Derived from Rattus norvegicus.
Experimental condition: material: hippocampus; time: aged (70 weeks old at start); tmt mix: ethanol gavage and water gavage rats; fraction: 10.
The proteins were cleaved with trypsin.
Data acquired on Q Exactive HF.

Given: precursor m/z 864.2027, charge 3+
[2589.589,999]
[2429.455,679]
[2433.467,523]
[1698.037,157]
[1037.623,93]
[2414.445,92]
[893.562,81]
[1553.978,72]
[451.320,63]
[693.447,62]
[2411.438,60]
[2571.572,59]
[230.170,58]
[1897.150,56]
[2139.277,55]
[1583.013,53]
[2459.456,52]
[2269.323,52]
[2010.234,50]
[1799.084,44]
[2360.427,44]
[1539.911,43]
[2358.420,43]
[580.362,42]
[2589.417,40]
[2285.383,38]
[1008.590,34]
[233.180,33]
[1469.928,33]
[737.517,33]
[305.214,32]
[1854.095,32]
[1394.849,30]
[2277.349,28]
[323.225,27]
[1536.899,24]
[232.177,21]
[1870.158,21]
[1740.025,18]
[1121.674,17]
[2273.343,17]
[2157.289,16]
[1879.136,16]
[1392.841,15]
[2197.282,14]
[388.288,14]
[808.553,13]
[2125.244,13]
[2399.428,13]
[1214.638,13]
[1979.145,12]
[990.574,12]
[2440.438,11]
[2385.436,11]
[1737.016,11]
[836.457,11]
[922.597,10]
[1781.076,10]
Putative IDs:
1. [+304.2071]-K[+304.2071]ANDK[+304.2071]LDTVLEK[+304.2071] (99%)
Intensity explained: 21%; Bonds covered: 11 of 11; Observed mass: 2589.586 Da
Fragment ions:
[2589.589,999] [unknown]
[2429.455,679] [unknown]
[2433.467,523] [unknown]
[1698.037,157] [b7]
[1037.623,93] [b4]
[2414.445,92] [unknown]
[893.562,81] [y5]
[1553.978,72] [y8]
[451.320,63] [y1]
[693.447,62] [y3]
[2411.438,60] [unknown]
[2571.572,59] [unknown]
[230.170,58] [unknown]
[1897.150,56] [unknown]
[2139.277,55] [unknown]
[1583.013,53] [b6]
[2459.456,52] [unknown]
[2269.323,52] [unknown]
[2010.234,50] [unknown]
[1799.084,44] [b8]
[2360.427,44] [unknown]
[1539.911,43] [unknown]
[2358.420,43] [unknown]
[580.362,42] [y2]
[2589.417,40] [unknown]
[2285.383,38] [unknown]
[1008.590,34] [y6]
[233.180,33] [unknown]
[1469.928,33] [b5]
[737.517,33] [b1]
[305.214,32] [cleaved tag]
[1854.095,32] [y11]
[1394.849,30] [unknown]
[2277.349,28] [unknown]
[323.225,27] [unknown]
[1536.899,24] [unknown]
[232.177,21] [unknown]
[1870.158,21] [unknown]
[1740.025,18] [unknown]
[1121.674,17] [y7]
[2273.343,17] [unknown]
[2157.289,16] [unknown]
[1879.136,16] [unknown]
[1392.841,15] [unknown]
[2197.282,14] [unknown]
[388.288,14] [unknown]
[808.553,13] [b2]
[2125.244,13] [unknown]
[2399.428,13] [unknown]
[1214.638,13] [unknown]
[1979.145,12] [unknown]
[990.574,12] [y6-H2O]
[2440.438,11] [unknown]
[2385.436,11] [unknown]
[1737.016,11] [unknown]
[836.457,11] [unknown]
[922.597,10] [b3]
[1781.076,10] [b8-H2O]